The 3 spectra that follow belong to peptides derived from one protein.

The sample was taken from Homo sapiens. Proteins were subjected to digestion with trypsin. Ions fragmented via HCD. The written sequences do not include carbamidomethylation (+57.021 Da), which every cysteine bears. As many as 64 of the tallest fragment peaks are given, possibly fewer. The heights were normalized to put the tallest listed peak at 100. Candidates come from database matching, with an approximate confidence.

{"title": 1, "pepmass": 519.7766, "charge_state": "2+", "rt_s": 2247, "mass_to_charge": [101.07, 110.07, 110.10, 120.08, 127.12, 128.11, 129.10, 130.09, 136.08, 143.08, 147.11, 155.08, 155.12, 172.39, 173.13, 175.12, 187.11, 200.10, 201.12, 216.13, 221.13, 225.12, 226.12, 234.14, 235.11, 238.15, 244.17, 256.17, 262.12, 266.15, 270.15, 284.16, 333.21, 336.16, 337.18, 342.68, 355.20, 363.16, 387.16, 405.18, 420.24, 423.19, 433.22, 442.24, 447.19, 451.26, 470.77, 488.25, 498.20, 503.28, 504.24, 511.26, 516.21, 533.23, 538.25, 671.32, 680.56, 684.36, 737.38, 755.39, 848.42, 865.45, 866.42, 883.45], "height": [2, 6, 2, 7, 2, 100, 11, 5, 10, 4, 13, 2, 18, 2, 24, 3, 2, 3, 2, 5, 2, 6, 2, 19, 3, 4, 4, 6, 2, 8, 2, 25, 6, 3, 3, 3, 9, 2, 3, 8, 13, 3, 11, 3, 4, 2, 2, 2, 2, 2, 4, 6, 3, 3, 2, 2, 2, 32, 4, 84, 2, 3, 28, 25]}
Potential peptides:
#1 [+42.0106]-LQAYTSVSK, probability 99%
Assigned peaks: 101.07 is immonium Q, 128.11 is a1, 129.10 is y1-H2O, 130.09 is y1-NH3, 136.08 is immonium Y, 147.11 is y1, 187.11 is int(SV), 200.10 is int(QA), 216.13 is y2-H2O, 234.14 is y2, 235.11 is int(AY), 256.17 is a2, 266.15 is b2-H2O, 284.16 is b2, 333.21 is y3, 336.16 is int(AYT), 337.18 is b3-H2O, 342.68 is y6²⁺, 355.20 is b3, 363.16 is int(QAY), 420.24 is y4, 423.19 is int(AYTS), 433.22 is y8-H2O²⁺, 503.28 is y5-H2O, 511.26 is precursor-NH3²⁺, 684.36 is y6, 737.38 is y7-H2O, 755.39 is y7, 866.42 is y8-NH3, 883.45 is y8

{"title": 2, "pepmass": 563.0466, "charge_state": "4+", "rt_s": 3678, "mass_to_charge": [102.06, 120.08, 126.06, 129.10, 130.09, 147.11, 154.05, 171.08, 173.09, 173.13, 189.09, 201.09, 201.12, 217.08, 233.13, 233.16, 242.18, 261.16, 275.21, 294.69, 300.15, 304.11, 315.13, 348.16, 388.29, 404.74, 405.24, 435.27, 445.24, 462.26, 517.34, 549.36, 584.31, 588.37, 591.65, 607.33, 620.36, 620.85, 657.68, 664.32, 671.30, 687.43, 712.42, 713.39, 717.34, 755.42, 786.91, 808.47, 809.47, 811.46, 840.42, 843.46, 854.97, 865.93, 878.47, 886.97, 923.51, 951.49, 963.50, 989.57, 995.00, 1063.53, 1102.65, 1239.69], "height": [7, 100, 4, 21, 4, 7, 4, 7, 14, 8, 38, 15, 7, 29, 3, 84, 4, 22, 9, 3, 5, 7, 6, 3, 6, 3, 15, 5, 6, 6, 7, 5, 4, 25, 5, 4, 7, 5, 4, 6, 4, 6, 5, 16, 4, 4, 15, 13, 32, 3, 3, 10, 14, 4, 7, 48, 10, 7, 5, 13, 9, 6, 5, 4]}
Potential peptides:
#1 FLSESLM[+15.9949]WHISSQVAELKK, probability 99%
Assigned peaks: 102.06 is immonium E, 120.08 is immonium F, 129.10 is y1-H2O, 130.09 is y1-NH3, 147.11 is y1, 173.09 is int(AE-CO), 173.13 is int(LS-CO), 189.09 is int(SE-CO), 201.09 is int(AE), 201.12 is int(LS), 217.08 is int(SE), 233.16 is a2, 261.16 is b2, 275.21 is y2, 294.69 is y5²⁺, 300.15 is int(VAE), 304.11 is int(SES), 348.16 is int(SLM[+15.9949]), 388.29 is y3, 517.34 is y4, 588.37 is y5, 591.65 is y15³⁺, 620.36 is y11²⁺, 687.43 is y6, 713.39 is y12²⁺, 786.91 is y13²⁺, 843.46 is y14²⁺, 854.97 is y15-CH4SO²⁺, 878.47 is y15-NH3²⁺, 886.97 is y15²⁺, 951.49 is y16²⁺, 989.57 is y9, 995.00 is y17²⁺, 1102.65 is y10, 1239.69 is y11

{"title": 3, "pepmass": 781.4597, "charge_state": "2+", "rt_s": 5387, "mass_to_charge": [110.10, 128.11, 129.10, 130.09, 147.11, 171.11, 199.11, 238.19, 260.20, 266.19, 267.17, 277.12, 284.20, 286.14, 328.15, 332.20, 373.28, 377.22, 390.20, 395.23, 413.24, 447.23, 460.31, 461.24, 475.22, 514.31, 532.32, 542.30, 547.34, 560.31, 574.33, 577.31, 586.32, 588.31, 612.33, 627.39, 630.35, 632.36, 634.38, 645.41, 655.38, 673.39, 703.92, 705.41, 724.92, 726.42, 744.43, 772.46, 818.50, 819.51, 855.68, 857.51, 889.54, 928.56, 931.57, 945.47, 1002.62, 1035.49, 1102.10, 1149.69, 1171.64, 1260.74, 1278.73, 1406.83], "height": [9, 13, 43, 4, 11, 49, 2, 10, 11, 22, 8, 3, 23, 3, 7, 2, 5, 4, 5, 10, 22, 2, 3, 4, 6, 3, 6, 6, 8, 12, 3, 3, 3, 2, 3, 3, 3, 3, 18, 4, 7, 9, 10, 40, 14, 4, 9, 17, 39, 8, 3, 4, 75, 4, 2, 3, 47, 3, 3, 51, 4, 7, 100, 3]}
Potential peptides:
#1 [+42.0106]-LKEFLALASSSLLK, probability 99%
Assigned peaks: 128.11 is a1, 129.10 is y1-H2O, 130.09 is y1-NH3, 147.11 is y1, 260.20 is y2, 266.19 is b2-H2O, 267.17 is b2-NH3, 277.12 is int(EF), 284.20 is b2, 332.20 is int(FLA), 373.28 is y3, 390.20 is int(EFL), 395.23 is b3-H2O, 413.24 is b3, 460.31 is y4, 461.24 is int(EFLA), 542.30 is b4-H2O, 547.34 is y5, 560.31 is b4, 586.32 is b11-H2O²⁺, 634.38 is y6, 655.38 is b5-H2O, 673.39 is b5, 703.92 is y13²⁺, 705.41 is y7, 726.42 is b6-H2O, 744.43 is b6, 772.46 is precursor-H2O²⁺, 818.50 is y8, 857.51 is b7, 889.54 is y9, 928.56 is b8, 1002.62 is y10, 1149.69 is y11, 1171.64 is b11-H2O, 1278.73 is y12, 1406.83 is y13

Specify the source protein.
Nck-associated protein 1 (NCKAP1, Q9Y2A7).

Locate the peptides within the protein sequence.
LQAYTSVSK (493-501), FLSESLMWHISSQVAELKK (850-868), LKEFLALASSSLLK (1055-1068).

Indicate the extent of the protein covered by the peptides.
The peptides include 42 of the 1128 residues of the protein (4%).